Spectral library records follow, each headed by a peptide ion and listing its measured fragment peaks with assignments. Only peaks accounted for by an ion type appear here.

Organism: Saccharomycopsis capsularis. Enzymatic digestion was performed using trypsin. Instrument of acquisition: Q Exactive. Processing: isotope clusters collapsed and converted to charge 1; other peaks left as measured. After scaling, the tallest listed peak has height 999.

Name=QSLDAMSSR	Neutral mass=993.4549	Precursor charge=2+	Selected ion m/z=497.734
#ProductMz|relative abundance|ion
101.071|166|a1
158.092|105|y1-NH3
175.119|216|y1
188.103|110|a2
198.087|386|b2-H2O
199.072|70|b2-NH3
216.098|116|b2
229.118|130|int. LD
245.125|73|y2-NH3
262.150|89|y2
311.171|74|b3-H2O
312.155|76|b3-NH3
332.156|106|y3-NH3
349.182|454|y3
381.179|92|y7-H2O²⁺
426.197|132|b4-H2O
427.181|252|b4-NH3
480.221|602|y4
551.258|999|y5
666.285|738|y6
779.367|401|y7
866.396|117|y8
$$$$
Assignment confidence: firm

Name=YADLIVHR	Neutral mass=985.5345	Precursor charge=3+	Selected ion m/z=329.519
#ProductMz|relative abundance|ion
110.071|121|imm. H
136.075|999|imm. Y
156.592|27|y2²⁺
158.092|26|y1-NH3
159.076|34|int. AD-CO
175.118|285|y1
187.071|47|int. AD
199.180|117|int. LI-CO
201.122|165|int. DL-CO
207.112|101|a2
227.174|28|int. LI
229.117|40|int. DL
235.107|33|b2
237.134|34|int. VH
262.668|23|y4²⁺
295.150|38|y2-NH3
300.154|47|int. ADL
312.176|160|y2
350.133|85|b3
411.244|358|y3
524.328|203|y4
637.413|25|y5
$$$$
Assignment confidence: firm